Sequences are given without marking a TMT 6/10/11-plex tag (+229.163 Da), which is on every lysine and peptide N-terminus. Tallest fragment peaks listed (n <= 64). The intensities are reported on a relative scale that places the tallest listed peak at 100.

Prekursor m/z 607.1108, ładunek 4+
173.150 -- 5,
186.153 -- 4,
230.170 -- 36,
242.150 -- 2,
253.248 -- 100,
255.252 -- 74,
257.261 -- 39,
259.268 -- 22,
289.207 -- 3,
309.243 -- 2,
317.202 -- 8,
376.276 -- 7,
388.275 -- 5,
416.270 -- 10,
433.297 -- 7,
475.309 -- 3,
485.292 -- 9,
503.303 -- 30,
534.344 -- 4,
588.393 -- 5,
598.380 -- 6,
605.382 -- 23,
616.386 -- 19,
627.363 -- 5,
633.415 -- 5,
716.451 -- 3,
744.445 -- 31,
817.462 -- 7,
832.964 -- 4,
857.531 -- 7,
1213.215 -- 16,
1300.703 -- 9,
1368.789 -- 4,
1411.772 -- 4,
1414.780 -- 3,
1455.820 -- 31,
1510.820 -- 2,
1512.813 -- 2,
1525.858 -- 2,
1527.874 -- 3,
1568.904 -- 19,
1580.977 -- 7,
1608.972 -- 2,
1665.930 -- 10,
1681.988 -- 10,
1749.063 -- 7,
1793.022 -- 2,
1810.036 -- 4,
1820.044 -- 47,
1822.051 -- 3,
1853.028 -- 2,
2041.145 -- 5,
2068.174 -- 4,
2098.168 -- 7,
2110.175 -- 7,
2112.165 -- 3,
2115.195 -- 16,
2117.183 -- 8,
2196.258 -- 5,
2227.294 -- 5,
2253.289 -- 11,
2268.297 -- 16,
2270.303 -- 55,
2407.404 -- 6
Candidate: no reliable match

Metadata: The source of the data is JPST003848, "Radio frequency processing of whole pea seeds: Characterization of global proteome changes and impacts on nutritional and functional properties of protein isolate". Source organism: Lathyrus oleraceus subsp. oleraceus. For digestion, trypsin was used. Note that the instrument was Q Exactive.